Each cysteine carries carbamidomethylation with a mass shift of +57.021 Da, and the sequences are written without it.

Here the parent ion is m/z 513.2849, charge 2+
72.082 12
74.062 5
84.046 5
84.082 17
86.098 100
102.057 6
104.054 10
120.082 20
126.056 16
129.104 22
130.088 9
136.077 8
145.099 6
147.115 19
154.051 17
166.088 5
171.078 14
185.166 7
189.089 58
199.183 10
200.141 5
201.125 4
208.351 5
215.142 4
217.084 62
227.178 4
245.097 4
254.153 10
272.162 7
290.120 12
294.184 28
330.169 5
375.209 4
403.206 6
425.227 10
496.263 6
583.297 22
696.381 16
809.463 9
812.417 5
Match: unassigned
Precursor neutral mass: 1024.555 Da

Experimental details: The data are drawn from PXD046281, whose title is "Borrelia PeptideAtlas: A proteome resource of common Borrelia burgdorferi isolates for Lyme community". Sample source (organism): Borreliella burgdorferi. Recorded for this sample: strain: B31; time: stationary phase; method: Q Exactive.